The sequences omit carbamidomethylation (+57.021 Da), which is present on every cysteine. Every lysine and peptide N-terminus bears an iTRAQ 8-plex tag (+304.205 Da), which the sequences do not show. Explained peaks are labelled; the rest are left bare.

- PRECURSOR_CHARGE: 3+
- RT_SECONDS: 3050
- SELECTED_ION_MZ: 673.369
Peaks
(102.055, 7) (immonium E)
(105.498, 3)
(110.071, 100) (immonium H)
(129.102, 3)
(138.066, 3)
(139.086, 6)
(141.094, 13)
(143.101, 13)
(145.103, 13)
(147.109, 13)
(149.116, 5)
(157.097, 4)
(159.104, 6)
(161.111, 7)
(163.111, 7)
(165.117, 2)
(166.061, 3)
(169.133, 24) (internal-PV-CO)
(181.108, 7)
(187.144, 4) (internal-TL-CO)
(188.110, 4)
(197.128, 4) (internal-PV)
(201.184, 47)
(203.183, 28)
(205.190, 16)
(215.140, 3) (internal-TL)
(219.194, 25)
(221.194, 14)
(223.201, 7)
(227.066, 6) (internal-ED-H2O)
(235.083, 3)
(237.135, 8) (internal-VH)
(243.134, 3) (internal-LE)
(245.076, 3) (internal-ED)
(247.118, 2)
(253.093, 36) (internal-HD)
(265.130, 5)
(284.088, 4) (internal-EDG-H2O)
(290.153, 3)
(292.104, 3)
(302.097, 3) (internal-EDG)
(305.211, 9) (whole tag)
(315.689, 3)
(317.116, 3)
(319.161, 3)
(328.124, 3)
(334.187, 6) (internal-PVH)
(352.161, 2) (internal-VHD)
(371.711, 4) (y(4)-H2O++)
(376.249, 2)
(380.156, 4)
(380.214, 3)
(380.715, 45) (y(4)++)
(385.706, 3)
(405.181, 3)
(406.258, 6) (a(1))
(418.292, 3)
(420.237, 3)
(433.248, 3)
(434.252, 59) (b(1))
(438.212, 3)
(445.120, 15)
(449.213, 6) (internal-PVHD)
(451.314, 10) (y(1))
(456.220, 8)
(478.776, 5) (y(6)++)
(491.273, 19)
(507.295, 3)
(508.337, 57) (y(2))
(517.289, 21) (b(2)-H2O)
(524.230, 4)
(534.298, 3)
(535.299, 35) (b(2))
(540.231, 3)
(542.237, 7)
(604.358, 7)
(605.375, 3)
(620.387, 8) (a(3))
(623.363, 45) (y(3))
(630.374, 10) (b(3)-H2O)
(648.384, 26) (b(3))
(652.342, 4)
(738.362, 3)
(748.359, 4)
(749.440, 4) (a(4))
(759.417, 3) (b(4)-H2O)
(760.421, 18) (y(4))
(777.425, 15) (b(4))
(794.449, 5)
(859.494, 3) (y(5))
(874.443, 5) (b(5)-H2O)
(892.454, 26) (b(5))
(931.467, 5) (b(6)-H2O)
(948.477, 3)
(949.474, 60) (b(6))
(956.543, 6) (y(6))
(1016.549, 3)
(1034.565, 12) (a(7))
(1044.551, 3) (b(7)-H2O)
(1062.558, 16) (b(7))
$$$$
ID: ETLEDGLPVHDGK
Confidence: 0.99
Close rivals: none in contention
PTMs: only the fixed ones; Monoisotopic mass: 2017.0941 Da; Explained intensity: 65%; Cleavages seen: 12 of 12; Measured neutral mass: 2017.085 Da; Order not fixed by the main ion series: none

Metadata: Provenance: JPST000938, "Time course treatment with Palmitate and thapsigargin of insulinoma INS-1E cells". Sample organism: Rattus rattus. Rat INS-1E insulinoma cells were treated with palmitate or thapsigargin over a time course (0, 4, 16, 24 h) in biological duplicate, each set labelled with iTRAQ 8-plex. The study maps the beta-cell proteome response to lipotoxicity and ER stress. Sample conditions: material: INS-1E insulinoma cells; strain: INS-1E. Proteolysis: trypsin. The instrument in this experiment was LTQ Orbitrap Velos; ions were fragmented by HCD.